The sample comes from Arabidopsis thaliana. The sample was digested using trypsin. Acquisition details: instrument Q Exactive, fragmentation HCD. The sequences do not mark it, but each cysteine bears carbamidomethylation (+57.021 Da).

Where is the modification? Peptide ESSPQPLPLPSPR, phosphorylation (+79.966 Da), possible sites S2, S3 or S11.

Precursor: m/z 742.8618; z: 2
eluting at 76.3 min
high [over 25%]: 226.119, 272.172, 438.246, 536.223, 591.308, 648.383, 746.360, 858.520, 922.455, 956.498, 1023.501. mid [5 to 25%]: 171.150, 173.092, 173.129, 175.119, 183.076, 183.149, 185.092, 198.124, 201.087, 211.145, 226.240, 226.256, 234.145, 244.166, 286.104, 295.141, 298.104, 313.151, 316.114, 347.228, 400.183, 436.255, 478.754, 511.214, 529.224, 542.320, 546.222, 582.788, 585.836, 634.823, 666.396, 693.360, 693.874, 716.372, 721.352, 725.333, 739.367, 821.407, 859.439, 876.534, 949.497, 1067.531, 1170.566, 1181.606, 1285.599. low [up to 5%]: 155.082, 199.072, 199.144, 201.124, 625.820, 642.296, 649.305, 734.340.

Ion evidence (y10++ at 591.308, y6 at 746.360 and y8 at 956.498) fits S11, not S3. The signal assigned to y10++ at 591.308, y6 at 746.360 and y8 at 956.498 is compatible with S11 and not with S2. The modification resides on S11; written in full, ESSPQPLPLPS[Phospho]PR.

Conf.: 99%
Labelled peaks:
m/z 956.498: y8
m/z 226.119: int PQ
m/z 746.360: y6
m/z 858.520: y8-H3PO4
m/z 591.308: y10++
m/z 272.172: y2
m/z 648.383: y6-H3PO4
m/z 536.223: y4
m/z 438.246: y4-H3PO4
m/z 511.214: b5-H2O
m/z 542.320: y10-H3PO4++
m/z 634.823: y11++
m/z 529.224: b5
m/z 721.352: b7-H2O
m/z 1181.606: y10
m/z 739.367: b7
m/z 400.183: int SSPQ
m/z 585.836: y11-H3PO4++
m/z 693.874: prec-H3PO4++
m/z 295.141: int SPQ-H2O
m/z 436.255: int PQPL
m/z 582.788: y10-NH3++
m/z 175.119: y1
m/z 198.124: int PQ-CO
m/z 183.149: int PL-CO
m/z 949.497: b9
m/z 211.145: int PL
m/z 478.754: y8++
m/z 286.104: b3-H2O
m/z 313.151: int SPQ
m/z 1067.531: y9-NH3
m/z 859.439: y7
m/z 185.092: int SP
m/z 734.340: prec-NH3++
m/z 625.820: y11-H2O++
m/z 649.305: y5
m/z 199.072: b2-H2O